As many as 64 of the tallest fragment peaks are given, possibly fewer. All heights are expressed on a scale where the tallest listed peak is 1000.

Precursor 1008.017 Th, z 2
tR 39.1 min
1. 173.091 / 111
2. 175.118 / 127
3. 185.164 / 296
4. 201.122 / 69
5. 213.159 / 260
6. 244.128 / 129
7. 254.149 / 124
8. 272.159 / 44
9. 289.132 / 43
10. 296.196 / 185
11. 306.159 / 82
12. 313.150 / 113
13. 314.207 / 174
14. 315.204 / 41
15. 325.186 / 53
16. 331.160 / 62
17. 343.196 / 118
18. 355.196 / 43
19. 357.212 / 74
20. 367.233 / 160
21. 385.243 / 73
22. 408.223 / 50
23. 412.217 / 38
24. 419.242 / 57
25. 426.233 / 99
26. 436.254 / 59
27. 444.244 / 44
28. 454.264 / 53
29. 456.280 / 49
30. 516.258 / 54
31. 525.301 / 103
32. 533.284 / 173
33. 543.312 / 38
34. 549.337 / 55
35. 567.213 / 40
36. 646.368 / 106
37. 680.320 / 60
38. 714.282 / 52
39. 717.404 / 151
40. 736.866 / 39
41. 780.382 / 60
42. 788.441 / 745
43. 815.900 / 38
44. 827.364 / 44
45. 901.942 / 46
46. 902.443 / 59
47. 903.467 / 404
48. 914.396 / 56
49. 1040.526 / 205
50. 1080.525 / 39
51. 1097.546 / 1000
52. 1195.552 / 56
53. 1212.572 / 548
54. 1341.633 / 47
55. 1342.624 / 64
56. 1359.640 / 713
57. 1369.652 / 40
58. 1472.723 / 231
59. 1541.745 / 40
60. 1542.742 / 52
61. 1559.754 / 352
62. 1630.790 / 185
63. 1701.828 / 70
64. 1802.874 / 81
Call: IVTAASLFDGHDAAINIMR
Assignment confidence: 99%
Explained intensity: 89%; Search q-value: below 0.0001; Protein match: Fused isobutyryl-CoA mutase (icmF, A5FHG1); Species: Flavobacterium johnsoniae
Peak labels: {"y10": 1097.546, "y7": 788.441, "y12": 1359.640, "y11": 1212.572, "y8": 903.467, "y14": 1559.754, "a2": 185.164, "b2": 213.159, "y13": 1472.723, "y9": 1040.526, "b3-H2O": 296.196, "y15": 1630.790, "b3": 314.207, "y4": 533.284, "b4-H2O": 367.233, "y6": 717.404, "int TAA": 244.128, "y1": 175.118, "int VTA-H2O": 254.149, "int VTAA": 343.196, "int TA": 173.091, "y5": 646.368, "b6-H2O": 525.301, "y2": 306.159, "y17": 1802.874, "b4": 385.243, "y16": 1701.828, "int VT": 201.122, "y12-NH3": 1342.624, "int TAAS": 331.160, "y14(2+)": 780.382, "y12(2+)": 680.320, "y17(2+) iso1": 902.443, "y3": 419.242, "y11-NH3": 1195.552, "y4-NH3": 516.258, "y14-NH3": 1542.742, "b5": 456.280, "y12-H2O": 1341.633, "y17(2+)": 901.942, "int VTA": 272.159, "y2-NH3": 289.132, "y14-H2O": 1541.745, "y10-NH3": 1080.525, "y13(2+)": 736.866, "b6": 543.312, "y15(2+)": 815.900}

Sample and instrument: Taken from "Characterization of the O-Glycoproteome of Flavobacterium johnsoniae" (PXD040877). The material is from Flavobacterium johnsoniae UW101. Enzymatic digestion was performed using trypsin. The instrument was Orbitrap Fusion Lumos.